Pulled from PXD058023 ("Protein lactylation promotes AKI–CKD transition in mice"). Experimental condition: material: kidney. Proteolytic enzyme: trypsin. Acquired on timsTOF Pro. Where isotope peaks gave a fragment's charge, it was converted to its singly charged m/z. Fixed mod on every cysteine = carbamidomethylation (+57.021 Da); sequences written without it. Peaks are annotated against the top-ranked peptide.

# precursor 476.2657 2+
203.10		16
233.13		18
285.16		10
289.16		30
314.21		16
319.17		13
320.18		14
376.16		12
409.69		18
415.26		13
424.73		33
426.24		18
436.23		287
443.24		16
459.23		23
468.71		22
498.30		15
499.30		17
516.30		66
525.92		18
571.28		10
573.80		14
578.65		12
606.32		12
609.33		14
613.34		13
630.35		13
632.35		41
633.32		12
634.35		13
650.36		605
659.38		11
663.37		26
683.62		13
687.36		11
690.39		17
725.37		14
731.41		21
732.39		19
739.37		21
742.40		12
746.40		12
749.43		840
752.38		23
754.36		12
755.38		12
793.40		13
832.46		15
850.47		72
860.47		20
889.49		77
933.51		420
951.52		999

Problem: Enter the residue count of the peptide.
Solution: Residues: 7.

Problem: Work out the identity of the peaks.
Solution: precursor at 951.52, y5 at 749.43, y4 at 650.36, y3 at 436.23, y6 at 850.47, b4 at 516.30, y2 at 289.16, b5 at 663.37, y5-NH3 at 732.39, b2 at 203.10, y6-H2O at 832.46, b4-H2O at 498.30

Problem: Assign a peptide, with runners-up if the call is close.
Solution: TTVK[hydroxyisobutyryl]FNR
Conf.: 0.90
Competing matches: none in contention

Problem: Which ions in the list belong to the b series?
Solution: b2, b4 and b5.